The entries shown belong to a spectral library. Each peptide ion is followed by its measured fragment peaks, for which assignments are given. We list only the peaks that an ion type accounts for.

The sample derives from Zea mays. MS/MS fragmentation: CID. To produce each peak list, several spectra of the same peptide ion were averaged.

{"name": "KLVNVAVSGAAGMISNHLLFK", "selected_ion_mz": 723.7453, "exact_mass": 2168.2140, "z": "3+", "peaks": {"858.4725": [100, "y7"], "868.5146": [56, "b9"], "971.5548": [56, "y8"], "1067.6093": [48, "b12"], "625.3932": [47, "b6"], "939.5511": [47, "b10"], "1159.6174": [32, "y10"], "554.3597": [31, "b5"], "771.4404": [28, "y6"], "657.3992": [24, "y5"], "881.9723": [21, "b18(2+)"], "407.2568": [19, "y3"], "1230.6495": [19, "y11"], "580.3081": [18, "y10(2+)"], "615.8259": [18, "y11(2+)"], "1102.5895": [18, "y9"], "808.4244": [17, "y16(2+)"], "718.0610": [16, "parent-NH3(3+)"], "825.4399": [15, "b17(2+)"], "1010.5842": [14, "b11"], "470.2774": [13, "b10(2+)"], "486.2782": [13, "y8(2+)"], "425.7554": [13, "b9-H2O(2+)"], "520.3408": [13, "y4"], "840.4681": [13, "y7-H2O"], "938.5092": [13, "b19(2+)"], "294.1753": [13, "y2"], "841.4585": [12, "y7-NH3"], "679.8546": [11, "y13(2+)"], "1198.6499": [11, "b13"], "438.2647": [11, "b4-NH3"], "811.4949": [11, "b8"], "534.3051": [10, "b12(2+)"], "914.9810": [9, "y18(2+)"]}}
P(correct): 99%

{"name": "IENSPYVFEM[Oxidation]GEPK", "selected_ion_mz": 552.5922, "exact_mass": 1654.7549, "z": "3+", "peaks": {"853.3831": [100, "y7"], "704.3286": [54, "b6"], "706.3154": [44, "y6"], "244.1690": [38, "y2"], "577.2732": [29, "y5"], "789.3776": [28, "y7-CH4SO"], "952.4391": [18, "y8"], "687.3054": [15, "b6-NH3"], "642.3170": [13, "y6-CH4SO"], "686.3167": [12, "b6-H2O"], "444.2067": [12, "b4"], "430.2314": [10, "y4"], "136.0772": [8, "Imm-Y"], "541.2660": [7, "b5"], "803.3969": [7, "b7"], "513.2714": [7, "a5"], "888.4459": [6, "y8-CH4SO"], "785.3841": [6, "b7-H2O"], "427.1941": [6, "y7(2+)"], "261.1246": [6, "internal PY"]}}
P(correct): 99%

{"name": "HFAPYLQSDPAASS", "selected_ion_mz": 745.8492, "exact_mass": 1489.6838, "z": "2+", "peaks": {"1059.4751": [100, "b9"], "578.7660": [82, "b10(2+)"], "729.3597": [59, "b6"], "432.2009": [53, "y5"], "857.4184": [50, "b7"], "616.2798": [42, "b5"], "614.2851": [34, "b11(2+)"], "649.8005": [26, "b12(2+)"], "1227.5586": [25, "b11"], "944.4507": [23, "b8"], "356.1659": [20, "b3"], "737.3263": [19, "parent-NH3(2+)"], "605.2751": [17, "b11-H2O(2+)"], "736.8303": [17, "parent-H2O(2+)"], "327.1618": [16, "internal PAAS"], "529.2164": [16, "y6-H2O"], "1298.5947": [15, "b12"], "701.3639": [15, "a6"], "429.2126": [14, "b7(2+)"], "634.2578": [14, "y7"], "762.3161": [13, "y8"], "693.3214": [13, "b13(2+)"], "530.2407": [13, "b9(2+)"], "284.1195": [13, "internal DPA"], "875.3970": [10, "y9"], "285.1286": [10, "b2"], "338.1536": [8, "b3-H2O"], "640.7923": [7, "b12-H2O(2+)"], "240.1297": [7, "internal PAA"], "569.7585": [6, "b10-H2O(2+)"], "926.4327": [4, "b8-H2O"]}}
P(correct): 99%

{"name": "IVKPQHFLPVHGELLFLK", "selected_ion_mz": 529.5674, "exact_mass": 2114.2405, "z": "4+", "peaks": {"819.4845": [100, "y7"], "956.5437": [58, "y8"], "510.2391": [52, "internal PQHF"], "741.9031": [49, "b13(2+)"], "478.7748": [47, "y8(2+)"], "775.4347": [45, "y13(2+)"], "520.2472": [42, "internal PVHGE"], "1152.6591": [39, "y10"], "850.4757": [37, "b7"], "260.1918": [33, "y2"], "491.2624": [30, "internal KPQH"], "762.4663": [27, "y6"], "633.4265": [25, "y5"], "407.2585": [25, "y3"], "703.4159": [24, "b6"], "521.2420": [18, "internal PVHGE+i"]}}
P(correct): 99%

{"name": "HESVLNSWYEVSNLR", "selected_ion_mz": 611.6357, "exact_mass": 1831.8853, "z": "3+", "peaks": {"717.3784": [100, "y6"], "880.4398": [97, "y7"], "767.3578": [65, "b7"], "588.3373": [61, "y5"], "489.2701": [40, "y4"], "749.3462": [38, "b7-H2O"], "680.3255": [34, "b6"], "566.2835": [27, "b5"], "953.4350": [24, "b8"], "453.2012": [17, "b4"], "935.4234": [13, "b8-H2O"], "699.3682": [10, "y6-H2O"], "925.4399": [9, "a8"], "1066.5175": [9, "y8"], "402.2382": [7, "y3"], "293.1082": [7, "internal YE"], "862.4325": [7, "y7-H2O"], "739.3636": [7, "a7"], "468.2144": [6, "b8-H2O(2+)"], "435.1905": [6, "b4-H2O"]}}
P(correct): 99%

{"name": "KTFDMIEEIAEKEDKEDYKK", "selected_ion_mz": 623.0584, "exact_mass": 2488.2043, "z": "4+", "peaks": {"691.8304": [100, "y11(2+)"], "877.4151": [98, "y14(2+)"], "736.3634": [95, "b6"], "748.3735": [74, "y12(2+)"], "812.8930": [68, "y13(2+)"], "619.0490": [47, "parent-NH3(4+)+i"], "994.4418": [46, "b8"], "618.7929": [44, "parent-NH3(4+)"], "865.3978": [36, "b7"], "492.2381": [32, "b4"], "1056.9987": [28, "y17(2+)"], "438.2606": [27, "y3"], "606.2463": [26, "b5-NH3"], "656.8160": [25, "y10(2+)+i"], "739.8495": [24, "y12-NH3(2+)"], "656.3180": [23, "y10(2+)"], "868.9098": [22, "y14-NH3(2+)"], "787.6946": [20, "y19(3+)"], "804.3896": [19, "y13-NH3(2+)"], "1054.4960": [19, "y8"], "847.3880": [12, "b7-H2O"]}}
P(correct): 99%